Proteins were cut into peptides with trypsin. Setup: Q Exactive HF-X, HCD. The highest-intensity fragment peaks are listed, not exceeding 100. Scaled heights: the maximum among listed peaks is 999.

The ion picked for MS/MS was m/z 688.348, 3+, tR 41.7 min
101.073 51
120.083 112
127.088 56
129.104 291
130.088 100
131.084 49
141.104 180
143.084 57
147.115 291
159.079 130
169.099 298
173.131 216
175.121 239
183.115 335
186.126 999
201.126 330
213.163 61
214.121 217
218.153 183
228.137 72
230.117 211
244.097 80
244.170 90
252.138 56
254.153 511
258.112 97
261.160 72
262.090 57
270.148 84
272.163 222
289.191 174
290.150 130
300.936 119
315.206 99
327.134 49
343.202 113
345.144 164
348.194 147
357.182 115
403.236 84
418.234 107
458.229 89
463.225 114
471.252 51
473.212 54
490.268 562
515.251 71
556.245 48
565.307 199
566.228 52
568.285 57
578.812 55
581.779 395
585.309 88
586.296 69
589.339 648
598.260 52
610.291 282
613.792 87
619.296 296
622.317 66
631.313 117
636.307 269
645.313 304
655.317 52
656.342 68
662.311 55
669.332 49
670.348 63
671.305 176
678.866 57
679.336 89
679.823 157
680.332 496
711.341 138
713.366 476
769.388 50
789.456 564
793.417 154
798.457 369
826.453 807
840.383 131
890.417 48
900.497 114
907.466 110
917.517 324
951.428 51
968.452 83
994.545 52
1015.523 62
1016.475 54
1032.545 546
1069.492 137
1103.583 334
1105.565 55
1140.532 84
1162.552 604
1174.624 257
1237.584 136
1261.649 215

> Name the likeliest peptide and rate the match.
1. ARELDAGLPATQETFN(+0.98)SNK: 0.98

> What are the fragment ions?
y1 +K 147.12 | y2 +N 261.16 | y2++ 131.08 | y3 +S 348.19 | y4 +N(+0.98) 463.23 | y5 +F 610.29 | y6 +T 711.34 | y7 +E 840.38 | y8 +Q 968.45 | y9 +T 1069.49 | y10 +A 1140.53 | y11 +P 1237.58 | y11++ 619.30 | b5 585.31 | b6 +A 656.34 | b7 +G 713.37 | b8 +L 826.45 | b10 +PA 994.55 | y1-H2O 129.10 | y1-NH3 130.09 | y8-NH3 951.43 | b5-NH3 568.29 | a8 798.46 | Imm-Q 101.07 | Imm-F 120.08

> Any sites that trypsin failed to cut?
1 in total, after R2.

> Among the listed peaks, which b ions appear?
b5, b6, b7, b8 and b10.

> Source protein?
DNA-directed RNA polymerase subunit omega (rpoZ, A0AB35FXF4, Leuconostoc gelidum), residues 28 to 46.

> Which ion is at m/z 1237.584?
That peak, m/z 1237.584, is y11: the last 11 residues (PATQETFNSNK), charge 1+.